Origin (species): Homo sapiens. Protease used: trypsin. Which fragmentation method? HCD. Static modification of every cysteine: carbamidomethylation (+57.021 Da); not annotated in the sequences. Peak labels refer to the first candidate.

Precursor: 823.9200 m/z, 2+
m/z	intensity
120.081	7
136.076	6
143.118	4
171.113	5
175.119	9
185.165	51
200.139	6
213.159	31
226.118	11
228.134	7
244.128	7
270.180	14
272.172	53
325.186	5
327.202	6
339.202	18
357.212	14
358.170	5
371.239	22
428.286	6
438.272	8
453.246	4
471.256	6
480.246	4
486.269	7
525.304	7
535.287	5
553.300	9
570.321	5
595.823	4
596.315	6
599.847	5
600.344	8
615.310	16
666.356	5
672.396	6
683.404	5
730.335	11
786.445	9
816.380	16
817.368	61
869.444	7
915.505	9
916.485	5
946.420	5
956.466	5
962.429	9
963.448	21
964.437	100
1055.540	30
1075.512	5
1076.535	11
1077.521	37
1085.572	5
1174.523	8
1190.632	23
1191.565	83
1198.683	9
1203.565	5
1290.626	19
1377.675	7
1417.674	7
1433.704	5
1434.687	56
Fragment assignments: y1 at 175.119; y2 at 272.172; y3 at 371.239; y4 at 486.269; y5 at 615.310; y6 at 730.335; y7 at 817.368; y8 at 964.437; y9 at 1077.521; y10 at 1191.565; y11 at 1290.626; y12 at 1377.675; y13 at 1434.687; b2 at 213.159; b3 at 270.180; b4 at 357.212; b6 at 570.321; b7 at 683.404; y8-H2O at 946.420; b4-H2O at 339.202; b5-H2O at 438.272; b6-NH3 at 553.300; a2 at 185.165; NL-CO internal at 200.139; VGS-H2O internal at 226.118; NL internal at 228.134; VGS internal at 244.128; VNL internal at 327.202; GSVN internal at 358.170; imm F at 120.081
Interpretation: LVGSVNLFSDEN[+0.9840]VPR, 0.99
Formula: C72H115N19O25; Theoretical neutral mass: 1645.8312 Da; Mass error: -3.5 ppm; Matched intensity: 71%; Source protein: Myb-binding protein 1A (MYBBP1A, Q9BQG0); Position in protein: 232-246; Organism: Homo sapiens; Measured neutral mass: 1645.825 Da